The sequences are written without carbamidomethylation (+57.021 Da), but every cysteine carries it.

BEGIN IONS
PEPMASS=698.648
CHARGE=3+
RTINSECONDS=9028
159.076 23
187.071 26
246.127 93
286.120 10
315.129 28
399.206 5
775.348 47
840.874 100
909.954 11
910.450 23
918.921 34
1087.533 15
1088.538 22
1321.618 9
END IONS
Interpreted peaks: 775.348 = y14++ | 840.874 = y15++ +M | 918.921 = y17++ +GV | 187.071 = b2 +DA | 315.129 = b4 +AG | 159.076 = a2 | 286.120 = int. GPM
ID: DAAGVMSMNFGPMNRPGGER
Certainty: strong
Formula: C85H136N28O28S3
Cleavages seen: 5 of 19
Source protein: DNA helicase-related protein (PP_3691, Q88GN0)
Protein positions: 1774-1793
Stretches of unproven order: D1-A2, S7-R20

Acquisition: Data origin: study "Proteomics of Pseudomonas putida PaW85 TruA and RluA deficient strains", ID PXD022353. The sample comes from Pseudomonas putida KT2440. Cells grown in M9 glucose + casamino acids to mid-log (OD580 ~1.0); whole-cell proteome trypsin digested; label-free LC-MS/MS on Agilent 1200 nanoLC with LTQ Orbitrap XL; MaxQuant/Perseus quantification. The sample: strain: PaW85 (KT2440 isogenic); material: whole cells; genotype: truA deletion; medium: M9 glucose + casamino acids; time: mid-log phase. The digest was prepared with trypsin. Measured on LTQ Orbitrap XL.